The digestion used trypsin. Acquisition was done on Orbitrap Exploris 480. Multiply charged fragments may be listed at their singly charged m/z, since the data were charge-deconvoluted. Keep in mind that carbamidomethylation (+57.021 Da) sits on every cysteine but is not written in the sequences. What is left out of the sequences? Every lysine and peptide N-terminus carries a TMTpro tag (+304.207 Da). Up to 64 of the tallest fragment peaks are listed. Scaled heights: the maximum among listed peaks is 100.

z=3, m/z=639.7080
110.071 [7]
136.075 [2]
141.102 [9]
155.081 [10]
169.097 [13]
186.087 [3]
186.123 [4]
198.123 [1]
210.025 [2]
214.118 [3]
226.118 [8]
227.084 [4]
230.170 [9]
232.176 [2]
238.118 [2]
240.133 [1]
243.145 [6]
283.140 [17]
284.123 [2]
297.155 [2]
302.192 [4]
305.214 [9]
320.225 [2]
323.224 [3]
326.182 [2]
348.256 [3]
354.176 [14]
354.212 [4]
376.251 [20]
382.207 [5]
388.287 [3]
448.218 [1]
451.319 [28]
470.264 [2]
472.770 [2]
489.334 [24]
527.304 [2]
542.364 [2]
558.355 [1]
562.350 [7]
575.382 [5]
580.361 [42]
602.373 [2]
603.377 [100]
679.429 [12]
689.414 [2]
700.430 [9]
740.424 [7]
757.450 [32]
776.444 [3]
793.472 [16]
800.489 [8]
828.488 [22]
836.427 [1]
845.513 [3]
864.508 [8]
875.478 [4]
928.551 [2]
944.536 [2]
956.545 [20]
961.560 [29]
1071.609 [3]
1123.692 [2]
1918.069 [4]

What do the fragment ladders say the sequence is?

Precursor m/z = 639.7080, charge = 3+, neutral mass = 1916.102 Da.

Here is the y series, read from the C-terminus and starting from water plus a proton (19.018):
y1 451.319: +432.301 = K(+304.21)
y2 580.361: +129.042 = E
y3 679.429: +99.068 = V
y4 793.472: +114.043 = N
y5 864.508: +71.036 = A
y6 961.560: +97.052 = P
Interval from the last y ion to the full peptide (MH+): 955.55 = a stretch of undetermined residues

Reading from the N-terminal end, the b series starts at a proton (1.007):
b1 376.251: +375.244 = A with the terminal +304.21
b2 489.334: +113.083 = L/I
b3 603.377: +114.043 = N
b4 700.430: +97.053 = P
b5 757.450: +57.020 = G
b6 828.488: +71.038 = A
b7 956.545: +128.057 = Q

The peptide comes out as ALNPGAQPANVEK, calculated mass 1916.098 Da. The mass differences alone cannot distinguish L from I.

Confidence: 99%
What each peak is:
| m/z | ion |
|---|---|
| 603.38 | b3 |
| 580.36 | y2 |
| 757.45 | b5 |
| 961.56 | y6 |
| 451.32 | y1 |
| 489.33 | b2 |
| 828.49 | b6 |
| 956.55 | b7 |
| 376.25 | b1 |
| 283.14 | internal-PAN |
| 793.47 | y4 |
| 354.18 | internal-PGAQ |
| 169.10 | internal-PA |
| 679.43 | y3 |
| 155.08 | internal-PG |
| 141.10 | internal-PA-CO |
| 700.43 | b4 |
| 305.21 | whole tag |
| 800.49 | a6 |
| 864.51 | y5 |
| 226.12 | internal-QP |
| 562.35 | y2-H2O |
| 740.42 | b5-NH3 |
| 575.38 | a3 |
| 382.21 | internal-LNPG |
| 186.12 | internal-NV-CO |
| 1071.61 | y7-H2O |
| 348.26 | a1 |
| 214.12 | internal-NV |
| 186.09 | internal-AN |
| 776.44 | y4-NH3 |
| 944.54 | y6-NH3 |
| 297.16 | internal-AQP |
| 472.77 | y6-NH3++ |
| 928.55 | a7 |
| 198.12 | internal-QP-CO |